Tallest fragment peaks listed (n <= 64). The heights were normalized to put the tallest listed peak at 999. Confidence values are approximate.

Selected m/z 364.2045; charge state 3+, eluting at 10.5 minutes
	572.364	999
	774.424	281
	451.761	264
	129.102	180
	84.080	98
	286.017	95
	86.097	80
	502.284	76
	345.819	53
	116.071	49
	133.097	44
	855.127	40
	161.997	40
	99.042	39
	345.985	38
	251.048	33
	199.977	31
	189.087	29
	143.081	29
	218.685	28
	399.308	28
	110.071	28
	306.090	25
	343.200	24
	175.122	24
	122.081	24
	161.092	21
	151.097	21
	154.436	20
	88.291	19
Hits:
1. STKSDIRQR | near certain, 98%
Formula: C43H79N17O16
Calculated monoisotopic mass: 1089.5891 Da
Matched intensity: 68%
Bonds covered: 5 of 8
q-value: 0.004
Species: Homo sapiens
Observed mass: 1089.592 Da
Stretches of unproven order: S4-D5, I6-Q8
Matched peaks:
m/z 84.080: K-NH3 immonium
m/z 86.097: L/I immonium
m/z 161.092: a2
m/z 175.122: y1
m/z 189.087: b2
m/z 451.761: y7++
m/z 502.284: y8++
m/z 572.364: y4
m/z 774.424: y6

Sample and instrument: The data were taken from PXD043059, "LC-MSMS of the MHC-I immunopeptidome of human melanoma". organism=Homo sapiens. Sample details: extract: MHC class I immunoprecipitated peptides. Prep note: protease digestion skipped. Instrument | orbitrap.